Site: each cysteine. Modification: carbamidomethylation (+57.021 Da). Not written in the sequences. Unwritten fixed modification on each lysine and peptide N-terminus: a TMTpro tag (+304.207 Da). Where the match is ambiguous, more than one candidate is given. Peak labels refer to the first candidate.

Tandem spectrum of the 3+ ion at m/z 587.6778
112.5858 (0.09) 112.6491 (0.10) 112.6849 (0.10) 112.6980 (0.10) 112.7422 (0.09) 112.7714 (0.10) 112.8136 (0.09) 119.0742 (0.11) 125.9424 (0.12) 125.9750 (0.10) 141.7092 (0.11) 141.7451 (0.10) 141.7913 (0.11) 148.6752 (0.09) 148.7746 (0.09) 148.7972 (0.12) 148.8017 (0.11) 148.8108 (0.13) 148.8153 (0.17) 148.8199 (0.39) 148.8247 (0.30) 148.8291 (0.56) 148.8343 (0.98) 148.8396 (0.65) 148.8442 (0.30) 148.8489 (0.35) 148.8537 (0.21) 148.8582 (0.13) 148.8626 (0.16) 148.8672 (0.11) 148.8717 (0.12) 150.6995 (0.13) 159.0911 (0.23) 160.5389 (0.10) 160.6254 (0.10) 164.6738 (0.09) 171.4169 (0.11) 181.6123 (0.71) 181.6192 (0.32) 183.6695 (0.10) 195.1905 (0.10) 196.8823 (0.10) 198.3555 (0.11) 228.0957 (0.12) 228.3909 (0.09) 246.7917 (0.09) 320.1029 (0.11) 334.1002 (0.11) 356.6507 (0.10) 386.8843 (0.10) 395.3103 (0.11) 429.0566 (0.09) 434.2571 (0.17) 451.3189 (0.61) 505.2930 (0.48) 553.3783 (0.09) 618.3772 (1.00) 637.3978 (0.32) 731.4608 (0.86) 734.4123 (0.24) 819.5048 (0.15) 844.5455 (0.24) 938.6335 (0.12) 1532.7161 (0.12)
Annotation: 451.3189 -> y1; 637.3978 -> y2; 434.2571 -> b1; 505.2930 -> b2; 618.3772 -> b3; 731.4608 -> b4; 844.5455 -> b5; 819.5048 -> y4-H3PO4; 159.0911 -> imm. W
First choice: EALLLLS[Phospho]WK
Assignment confidence: 99%
Modified residues: phosphorylation on S7
Calculated mass: 1760.0135 Da
Precursor mass error: -1.1 ppm
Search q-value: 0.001
Source protein: Dipeptidyl peptidase 9 (DPP9, Q86TI2)
Precursor neutral mass: 1760.012 Da
Residues whose order the peaks leave open: L6-S7

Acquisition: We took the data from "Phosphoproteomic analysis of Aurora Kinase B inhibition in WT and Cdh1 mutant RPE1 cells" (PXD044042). Sample source (organism): Homo sapiens. The protein sample was treated with trypsin for digestion. Instrument: Orbitrap Eclipse; fragmentation: HCD.